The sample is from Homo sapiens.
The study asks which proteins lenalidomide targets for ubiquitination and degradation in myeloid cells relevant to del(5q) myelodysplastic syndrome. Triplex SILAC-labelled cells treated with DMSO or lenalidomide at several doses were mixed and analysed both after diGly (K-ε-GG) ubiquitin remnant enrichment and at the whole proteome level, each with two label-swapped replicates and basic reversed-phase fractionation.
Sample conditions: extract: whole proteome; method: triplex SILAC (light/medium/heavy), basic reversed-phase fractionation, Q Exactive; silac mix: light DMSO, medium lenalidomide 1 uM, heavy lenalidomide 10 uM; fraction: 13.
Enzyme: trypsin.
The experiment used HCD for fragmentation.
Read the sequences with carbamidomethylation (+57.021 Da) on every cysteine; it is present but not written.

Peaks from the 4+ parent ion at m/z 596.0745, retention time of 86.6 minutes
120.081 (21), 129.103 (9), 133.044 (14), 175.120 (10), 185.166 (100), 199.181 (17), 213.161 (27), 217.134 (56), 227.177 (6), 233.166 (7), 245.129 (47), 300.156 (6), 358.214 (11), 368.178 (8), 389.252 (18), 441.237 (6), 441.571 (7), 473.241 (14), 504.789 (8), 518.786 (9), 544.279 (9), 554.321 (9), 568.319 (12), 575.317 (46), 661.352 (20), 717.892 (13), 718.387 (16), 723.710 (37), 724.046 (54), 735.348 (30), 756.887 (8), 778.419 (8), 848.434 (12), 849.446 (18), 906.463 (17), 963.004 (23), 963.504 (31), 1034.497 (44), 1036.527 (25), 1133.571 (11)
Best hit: LVPFLDALKNHVGELCGETLR [0.99]
Mods: only the fixed ones | Molecular formula: C106H173N29O31S | Precursor error: +4.9 ppm | Intensity explained: 78% | Bond coverage: 11 of 20 | Observed mass: 2380.269 Da
What each peak is: immonium F = 120.081; immonium C(cam) = 133.044; y1 = 175.120; a2 = 185.166; b2 = 213.161; int(PF-CO) = 217.134; int(PF) = 245.129; int(LDA) = 300.156; int(PFL) = 358.214; y6++ = 368.178; y3 = 389.252; int(PFLD) = 473.241; int(PFLDA) = 544.279; y5 = 575.317; y19+++ = 723.710; y19+++ iso1 = 724.046; y6 = 735.348; y13++ = 756.887; y7 = 848.434; y16++ = 906.463; y17++ = 963.004; y17++ iso1 = 963.504; y9 = 1034.497; y10 = 1133.571